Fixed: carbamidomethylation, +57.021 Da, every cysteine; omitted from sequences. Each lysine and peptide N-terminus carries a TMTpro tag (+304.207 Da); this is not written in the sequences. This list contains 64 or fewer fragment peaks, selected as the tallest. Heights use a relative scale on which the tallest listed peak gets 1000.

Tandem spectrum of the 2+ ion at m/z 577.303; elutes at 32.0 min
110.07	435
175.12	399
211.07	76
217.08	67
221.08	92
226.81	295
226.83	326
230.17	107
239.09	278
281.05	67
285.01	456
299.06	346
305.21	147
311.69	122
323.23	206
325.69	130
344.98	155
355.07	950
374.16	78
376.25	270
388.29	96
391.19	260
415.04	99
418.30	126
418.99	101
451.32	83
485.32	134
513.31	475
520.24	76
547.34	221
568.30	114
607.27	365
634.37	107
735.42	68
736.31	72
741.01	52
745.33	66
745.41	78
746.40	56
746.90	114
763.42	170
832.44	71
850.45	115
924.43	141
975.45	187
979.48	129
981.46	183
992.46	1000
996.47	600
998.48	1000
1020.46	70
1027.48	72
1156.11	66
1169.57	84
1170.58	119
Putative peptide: IESESER [99%]
Elemental formula: C41[13C]7H81N11[15N]2O19 | Theoretical neutral mass: 1152.5947 Da | Explained intensity: 20% | Bonds covered: 6 of 6 | Order taken from the database: none
Matched peaks:
175.12,y1
391.19,y3
520.24,y4
607.27,y5
736.31,y6
418.30,b1
547.34,b2
763.42,b4
850.45,b5
374.16,y3-NH3
745.41,b4-H2O
832.44,b5-H2O
735.42,a4
568.30,precursor-H2O^2+
305.21,tag ion

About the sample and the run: Digestion was done with trypsin. Run on Orbitrap Fusion Lumos.